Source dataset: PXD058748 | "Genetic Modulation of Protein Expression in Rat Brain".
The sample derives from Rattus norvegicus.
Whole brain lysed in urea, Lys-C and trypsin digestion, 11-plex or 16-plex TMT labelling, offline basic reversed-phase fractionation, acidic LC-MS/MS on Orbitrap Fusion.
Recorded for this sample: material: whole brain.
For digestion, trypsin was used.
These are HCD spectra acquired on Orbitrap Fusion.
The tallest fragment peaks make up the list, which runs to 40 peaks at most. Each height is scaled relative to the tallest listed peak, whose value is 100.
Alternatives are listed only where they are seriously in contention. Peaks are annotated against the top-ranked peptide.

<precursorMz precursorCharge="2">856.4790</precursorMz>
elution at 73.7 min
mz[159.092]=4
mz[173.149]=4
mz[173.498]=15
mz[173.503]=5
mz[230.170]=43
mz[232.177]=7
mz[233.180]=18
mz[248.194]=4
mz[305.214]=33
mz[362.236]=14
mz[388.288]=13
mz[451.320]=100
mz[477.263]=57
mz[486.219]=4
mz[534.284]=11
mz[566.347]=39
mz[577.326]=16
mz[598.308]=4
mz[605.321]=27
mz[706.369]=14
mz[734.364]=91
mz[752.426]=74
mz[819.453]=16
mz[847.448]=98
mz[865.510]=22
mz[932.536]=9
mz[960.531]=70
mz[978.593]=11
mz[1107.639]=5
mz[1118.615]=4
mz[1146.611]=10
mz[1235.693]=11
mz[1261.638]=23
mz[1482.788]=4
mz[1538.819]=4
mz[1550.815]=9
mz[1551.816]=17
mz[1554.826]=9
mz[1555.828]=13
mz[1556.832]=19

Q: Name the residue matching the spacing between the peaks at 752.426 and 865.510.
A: Measured gap 113.084 versus residue mass 113.084: a match to leucine or isoleucine (L/I).

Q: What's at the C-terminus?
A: Lysine, K.

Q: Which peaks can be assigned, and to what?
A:
ion	m/z
y1+ +K(tmtpro)	451.32
y2+ +D	566.35
y3+ +W	752.43
y4+ +I	865.51
y5+ +L	978.59
y6+ +E	1107.64
y8+ +GA	1235.69
b1+ +(tmtpro)-G	362.24
b2+ +D	477.26
b3+ +G	534.28
b4+ +A	605.32
b5+ +E	734.36
b6+ +L	847.45
b7+ +I	960.53
b8+ +W	1146.61
b9+ +D	1261.64
a4+	577.33
a5+	706.37
a6+	819.45
a7+	932.54
a8+	1118.62
W immonium	159.09
cleaved tag	305.21

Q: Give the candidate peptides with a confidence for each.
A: (tmtpro)-GDGAELIWDK(tmtpro), 0.99

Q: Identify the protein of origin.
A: SUMO-activating enzyme subunit 2 (Uba2, B1WC32), residues 336 to 345.

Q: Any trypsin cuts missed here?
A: No missed cleavages.

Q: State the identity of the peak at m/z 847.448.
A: The peak at m/z 847.448 comes from b6+, that is, the first 6 residues (GDGAEL), charge 1+.